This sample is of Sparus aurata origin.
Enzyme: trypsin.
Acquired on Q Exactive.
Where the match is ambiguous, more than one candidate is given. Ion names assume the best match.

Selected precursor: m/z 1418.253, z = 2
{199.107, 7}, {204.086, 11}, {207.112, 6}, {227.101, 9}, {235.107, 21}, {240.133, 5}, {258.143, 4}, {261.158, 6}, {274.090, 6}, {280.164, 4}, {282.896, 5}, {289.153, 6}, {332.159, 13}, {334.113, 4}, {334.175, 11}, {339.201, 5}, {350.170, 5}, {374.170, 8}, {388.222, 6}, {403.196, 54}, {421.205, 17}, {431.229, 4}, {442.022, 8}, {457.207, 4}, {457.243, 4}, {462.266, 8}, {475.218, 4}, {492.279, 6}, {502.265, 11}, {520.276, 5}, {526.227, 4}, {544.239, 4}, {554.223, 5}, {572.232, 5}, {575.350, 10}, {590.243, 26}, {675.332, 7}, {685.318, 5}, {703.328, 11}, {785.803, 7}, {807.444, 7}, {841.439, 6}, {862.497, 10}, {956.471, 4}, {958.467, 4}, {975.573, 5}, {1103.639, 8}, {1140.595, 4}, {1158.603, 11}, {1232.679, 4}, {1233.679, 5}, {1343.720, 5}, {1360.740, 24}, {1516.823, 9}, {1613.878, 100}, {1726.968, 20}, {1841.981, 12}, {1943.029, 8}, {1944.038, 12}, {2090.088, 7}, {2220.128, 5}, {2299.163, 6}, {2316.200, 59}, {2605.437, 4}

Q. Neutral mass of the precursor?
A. M = (m/z − 1.00728) × 2 = 2834.491 Da.

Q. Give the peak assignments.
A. int(PE-CO) at 199.107, a2+ at 207.112, int(PE) at 227.101, b2+ at 235.107, int(AVS-H2O) at 240.133, int(AVS) at 258.143, b3+ at 334.175, int(PEF) at 374.170, b4-H2O+ at 403.196, b4+ at 421.205, y4+ at 462.266, int(PEFT) at 475.218, a5+ at 492.279, b5-H2O+ at 502.265, b5+ at 520.276, y5+ at 575.350, int(PEFTD) at 590.243, int(PEFTDL) at 703.328, y15++ at 807.444, y8+ at 862.497, y9+ at 975.573, y10+ at 1103.639, y21++ at 1158.603, y11+ at 1232.679, y11+ 13C at 1233.679, y12-NH3+ at 1343.720, y12+ at 1360.740, y14+ at 1516.823, y15+ at 1613.878, y16+ at 1726.968, y17+ at 1841.981, y18+ at 1943.029, y18+ 13C at 1944.038, y19+ at 2090.088, y21-NH3+ at 2299.163, y21+ at 2316.200

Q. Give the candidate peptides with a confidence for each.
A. YAVSVPEFTDLPGVQEQLSTVLSTVR (prob. 90%)

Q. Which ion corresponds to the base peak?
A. The peak at m/z 1613.878 is assigned to y15+, which represents the last 15 residues (PGVQEQLSTVLSTVR), charge 1+.

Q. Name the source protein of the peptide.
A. Collagen type VI alpha 3 chain (COL6A3, A0A671VCD1), residues 193 to 218.

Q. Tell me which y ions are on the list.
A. y4, y5, y8, y9, y10, y11, y12, y14, y15, y16, y17, y18, y19 and y21.